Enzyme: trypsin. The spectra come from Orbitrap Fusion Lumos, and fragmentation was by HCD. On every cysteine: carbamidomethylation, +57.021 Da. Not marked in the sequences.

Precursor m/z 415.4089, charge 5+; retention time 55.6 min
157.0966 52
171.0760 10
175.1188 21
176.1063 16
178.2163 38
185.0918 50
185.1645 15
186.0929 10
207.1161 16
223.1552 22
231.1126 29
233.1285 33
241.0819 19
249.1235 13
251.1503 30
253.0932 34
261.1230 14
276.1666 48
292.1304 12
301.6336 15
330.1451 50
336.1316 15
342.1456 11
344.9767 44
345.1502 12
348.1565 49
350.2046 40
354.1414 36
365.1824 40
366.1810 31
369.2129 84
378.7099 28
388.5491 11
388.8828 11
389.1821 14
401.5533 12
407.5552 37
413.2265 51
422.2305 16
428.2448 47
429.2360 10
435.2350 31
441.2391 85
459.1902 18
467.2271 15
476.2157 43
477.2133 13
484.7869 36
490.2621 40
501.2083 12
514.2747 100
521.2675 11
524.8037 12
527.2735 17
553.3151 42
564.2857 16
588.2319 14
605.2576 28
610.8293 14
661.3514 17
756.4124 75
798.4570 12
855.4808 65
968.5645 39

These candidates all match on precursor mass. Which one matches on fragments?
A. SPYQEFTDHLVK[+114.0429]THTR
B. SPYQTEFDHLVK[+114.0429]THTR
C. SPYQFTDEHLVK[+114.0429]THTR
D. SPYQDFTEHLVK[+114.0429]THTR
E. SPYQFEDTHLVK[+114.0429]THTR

A, that is, SPYQEFTDHLVK[+114.0429]THTR.

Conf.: 0.98
Peak assignments:
157.10,a2
175.12,y1
185.09,b2
186.09,b2 isotope
207.12,y3^2+
223.16,HL-CO internal
231.11,FT-H2O internal
233.13,PY-CO internal
249.12,FT internal
251.15,HL internal
253.09,DH internal
261.12,PY internal
276.17,y2
292.13,YQ internal
330.15,b3-H2O
336.13,TDH-H2O internal
348.16,b3
354.14,TDH internal
366.18,DHL internal
369.21,y8^3+
378.71,y5^2+
389.18,PYQ internal
407.56,y9^3+
413.23,y3
428.24,y6^2+
441.24,y10^3+
459.19,b4-NH3
467.23,TDHL internal
476.22,b4
484.79,y7^2+
490.26,y11^3+
501.21,FTDH internal
514.27,y4
553.32,y8^2+
588.23,b5-NH3
605.26,b5
610.83,y9^2+
661.35,y10^2+
756.41,y5
855.48,y6
968.56,y7